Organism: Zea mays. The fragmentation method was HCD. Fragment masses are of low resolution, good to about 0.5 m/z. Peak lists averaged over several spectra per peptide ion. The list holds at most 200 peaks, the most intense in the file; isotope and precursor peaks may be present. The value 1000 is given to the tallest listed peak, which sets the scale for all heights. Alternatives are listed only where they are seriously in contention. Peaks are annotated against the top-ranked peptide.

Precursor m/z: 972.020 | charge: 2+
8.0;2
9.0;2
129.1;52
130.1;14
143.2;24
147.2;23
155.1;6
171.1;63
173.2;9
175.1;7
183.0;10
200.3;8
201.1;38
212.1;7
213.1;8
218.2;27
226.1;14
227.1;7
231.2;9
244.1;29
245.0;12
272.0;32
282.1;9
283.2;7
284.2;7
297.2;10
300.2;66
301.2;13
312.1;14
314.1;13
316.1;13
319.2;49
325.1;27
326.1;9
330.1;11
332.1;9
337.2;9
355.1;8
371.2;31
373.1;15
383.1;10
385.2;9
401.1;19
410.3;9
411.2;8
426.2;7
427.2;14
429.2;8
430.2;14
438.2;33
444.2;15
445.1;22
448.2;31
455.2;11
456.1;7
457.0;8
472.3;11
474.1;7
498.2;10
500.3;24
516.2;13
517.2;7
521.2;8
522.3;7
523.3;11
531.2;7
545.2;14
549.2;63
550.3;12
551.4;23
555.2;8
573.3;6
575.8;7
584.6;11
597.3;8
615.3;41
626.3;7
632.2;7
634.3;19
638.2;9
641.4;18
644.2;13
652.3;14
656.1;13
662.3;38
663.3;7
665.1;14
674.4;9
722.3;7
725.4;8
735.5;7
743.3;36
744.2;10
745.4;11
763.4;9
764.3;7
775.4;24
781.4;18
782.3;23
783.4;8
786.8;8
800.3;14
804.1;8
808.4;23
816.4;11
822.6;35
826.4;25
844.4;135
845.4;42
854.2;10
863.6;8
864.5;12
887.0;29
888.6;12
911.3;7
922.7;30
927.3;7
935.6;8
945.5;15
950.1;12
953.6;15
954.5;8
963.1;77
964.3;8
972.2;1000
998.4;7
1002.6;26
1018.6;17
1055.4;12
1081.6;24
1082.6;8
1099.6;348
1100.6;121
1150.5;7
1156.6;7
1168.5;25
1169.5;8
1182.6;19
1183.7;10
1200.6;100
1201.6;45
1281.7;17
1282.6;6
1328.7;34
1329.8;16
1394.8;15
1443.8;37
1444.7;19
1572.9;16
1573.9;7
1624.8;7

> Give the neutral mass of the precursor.
1942.025 Da, which is the difference m/z − 1.00728 multiplied by 2.

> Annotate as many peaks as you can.
y1: 147.2
y2: 218.2
y3: 319.2
y4: 448.2
y5: 549.2
y6: 662.3
y7: 775.4
y8: 888.6
y9: 945.5
y10: 1002.6
y11: 1099.6
y12: 1200.6
y13: 1328.7
y14: 1443.8
y15: 1572.9
y16 2+: 822.6
y17 2+: 887.0
y18 2+: 922.7
b2: 171.1
b3: 300.2
b4: 371.2
b6: 615.3
b7: 743.3
b8: 844.4
b10: 998.4
b11: 1055.4
b12: 1168.5
b13: 1281.7
b14: 1394.8
b16: 1624.8
y1-H2O: 129.1
y2-NH3: 201.1
y4-H2O: 430.2
y5-H2O: 531.2
y11-H2O: 1081.6
y12-H2O: 1182.6
b3-H2O: 282.1
b6-H2O: 597.3
b7-H2O: 725.4
b8-H2O: 826.4
b12-H2O: 1150.5
a2: 143.2
a3: 272.0
a5: 472.3
a8: 816.4
parent-H2O 2+: 963.1
y5 isotope: 550.3
y6 isotope: 663.3
b7 isotope: 744.2
b8 isotope: 845.4
y11 isotope: 1100.6
b12 isotope: 1169.5
y12 isotope: 1201.6
b13 isotope: 1282.6
y13 isotope: 1329.8
y14 isotope: 1444.7
y15 isotope: 1573.9

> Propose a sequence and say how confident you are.
VAEAEDKTPGGLLLTETAK - 0.99

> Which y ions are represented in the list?
y1, y2, y3, y4, y5, y6, y7, y8, y9, y10, y11, y12, y13, y14, y15, y16, y17 and y18.

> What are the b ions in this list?
b2, b3, b4, b6, b7, b8, b10, b11, b12, b13, b14 and b16.

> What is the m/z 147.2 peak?
That's y1 at m/z 147.2, in other words the last residue (K), charge 1+.